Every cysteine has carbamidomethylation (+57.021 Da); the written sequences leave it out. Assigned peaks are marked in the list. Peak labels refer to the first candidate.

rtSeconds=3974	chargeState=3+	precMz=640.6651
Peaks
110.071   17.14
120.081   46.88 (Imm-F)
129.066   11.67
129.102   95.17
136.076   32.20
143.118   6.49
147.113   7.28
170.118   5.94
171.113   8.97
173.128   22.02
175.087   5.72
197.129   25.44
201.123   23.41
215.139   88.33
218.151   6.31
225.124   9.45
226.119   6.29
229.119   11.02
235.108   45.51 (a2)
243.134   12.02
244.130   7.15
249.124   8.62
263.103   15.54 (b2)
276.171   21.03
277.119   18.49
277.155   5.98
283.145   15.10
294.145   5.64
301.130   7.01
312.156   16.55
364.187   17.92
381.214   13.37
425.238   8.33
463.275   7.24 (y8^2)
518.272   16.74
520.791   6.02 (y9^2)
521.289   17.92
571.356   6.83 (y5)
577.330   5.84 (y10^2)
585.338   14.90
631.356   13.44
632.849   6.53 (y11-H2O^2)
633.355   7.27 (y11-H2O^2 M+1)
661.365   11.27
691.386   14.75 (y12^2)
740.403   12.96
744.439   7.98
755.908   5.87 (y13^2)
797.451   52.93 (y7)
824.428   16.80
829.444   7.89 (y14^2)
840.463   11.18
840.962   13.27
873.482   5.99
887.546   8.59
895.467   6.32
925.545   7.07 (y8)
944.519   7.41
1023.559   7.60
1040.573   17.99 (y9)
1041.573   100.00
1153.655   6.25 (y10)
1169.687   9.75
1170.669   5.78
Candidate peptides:
* DFFEVEIDKPEIVSPR	0.99
Modifications: none
Calculated mass: 1918.9676 Da
Explained intensity: 24%
Bond coverage: 8 of 15
From protein: Putative toxin-antitoxin system toxin component, PIN family (GQ588_09060, A0A857DJ79)
Measured neutral mass: 1918.973 Da
Order not fixed by the main ion series: D1-F2, V5-E6, P10-E11, I12-R16
Probably co-isolated: EISLYFKPAEILHYAK (3+, m/z 641.35): 147.11 (y1), 218.15 (y2), 243.13 (b2), 381.21 (y3), 518.27 (y4), 631.36 (y5), 744.44 (y6), 873.48 (y7), 944.52 (y8), 1041.57 (y9)

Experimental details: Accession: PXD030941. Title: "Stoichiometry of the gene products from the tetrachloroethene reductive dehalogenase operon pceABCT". Species: Dehalobacter restrictus. Peptides were generated by digestion with trypsin. Instrument = Orbitrap Exploris 480; fragmentation = HCD.